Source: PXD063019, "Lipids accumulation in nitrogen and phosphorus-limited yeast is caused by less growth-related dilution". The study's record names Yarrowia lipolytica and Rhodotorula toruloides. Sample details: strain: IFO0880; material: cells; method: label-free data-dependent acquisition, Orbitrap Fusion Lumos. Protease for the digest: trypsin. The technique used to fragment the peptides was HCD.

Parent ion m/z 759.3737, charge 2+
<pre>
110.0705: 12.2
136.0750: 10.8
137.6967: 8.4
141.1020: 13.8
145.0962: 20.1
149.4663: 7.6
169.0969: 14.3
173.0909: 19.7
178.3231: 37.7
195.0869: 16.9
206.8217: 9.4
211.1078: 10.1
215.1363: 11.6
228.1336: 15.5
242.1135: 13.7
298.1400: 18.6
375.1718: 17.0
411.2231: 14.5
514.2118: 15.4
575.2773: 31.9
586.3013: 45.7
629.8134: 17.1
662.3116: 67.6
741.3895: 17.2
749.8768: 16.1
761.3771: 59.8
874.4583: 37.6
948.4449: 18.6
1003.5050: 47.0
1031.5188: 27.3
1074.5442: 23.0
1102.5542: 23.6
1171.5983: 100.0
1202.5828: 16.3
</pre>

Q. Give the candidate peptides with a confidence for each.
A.
1. TASSPAELVSPESSR, firm, 99%

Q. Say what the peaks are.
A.
1171.5983  y11
662.3116  y6
761.3771  y7
1003.5050  y9
586.3013  y11 2+
874.4583  y8
575.2773  y5
1074.5442  y10
145.0962  a2
173.0909  b2
298.1400  internal PAE
629.8134  y12 2+
411.2231  internal PAEL
169.0969  internal PA
141.1020  internal PA-CO
242.1135  b3-H2O

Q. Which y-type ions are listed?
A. y5, y6, y7, y8, y9, y10, y11 and y12.

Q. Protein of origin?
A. Uncharacterized protein (AAT19DRAFT_9445, A0A2T0A272, Rhodotorula toruloides), residues 159 to 173 (not unique: other genes encoding it, 1).

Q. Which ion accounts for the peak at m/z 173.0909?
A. m/z 173.0909 is due to b2, that is, the first 2 residues (TA), charge 1+.

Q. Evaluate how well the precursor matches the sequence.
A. The theoretical m/z is 759.3757, which gives an error of -2.7 ppm.